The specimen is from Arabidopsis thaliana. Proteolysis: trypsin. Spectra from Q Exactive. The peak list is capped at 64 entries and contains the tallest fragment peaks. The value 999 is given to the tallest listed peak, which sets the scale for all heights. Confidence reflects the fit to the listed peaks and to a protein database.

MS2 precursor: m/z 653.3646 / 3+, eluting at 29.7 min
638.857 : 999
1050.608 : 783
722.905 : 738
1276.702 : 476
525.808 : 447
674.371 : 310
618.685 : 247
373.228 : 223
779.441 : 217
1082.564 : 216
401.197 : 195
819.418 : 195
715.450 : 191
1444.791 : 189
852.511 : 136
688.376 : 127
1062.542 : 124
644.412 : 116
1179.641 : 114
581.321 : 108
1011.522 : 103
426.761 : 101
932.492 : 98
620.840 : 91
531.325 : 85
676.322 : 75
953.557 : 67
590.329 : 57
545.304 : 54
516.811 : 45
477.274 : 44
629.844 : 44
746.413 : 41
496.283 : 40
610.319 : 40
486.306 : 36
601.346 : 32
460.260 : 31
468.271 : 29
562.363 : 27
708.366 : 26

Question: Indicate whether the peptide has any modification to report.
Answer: No, there is none to report.

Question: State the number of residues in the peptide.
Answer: It contains 19 residues.

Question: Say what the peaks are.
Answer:
  531.325 y5+
  644.412 y6+
  715.450 y7+
  852.511 y8+
  426.761 y8++
  953.557 y9+
  477.274 y9++
  1050.608 y10+
  525.808 y10++
  1179.641 y11+
  590.329 y11++
  1276.702 y12+
  638.857 y12++
  674.371 y13++
  1444.791 y14+
  722.905 y14++
  401.197 b4+
  779.441 b8+
  468.271 y9-H2O++
  516.811 y10-H2O++
  581.321 y11-H2O++
  629.844 y12-H2O++
  496.283 b5-H2O+

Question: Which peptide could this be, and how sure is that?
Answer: TEGIIPAPEPTHAIAATIR
Probability: 0.99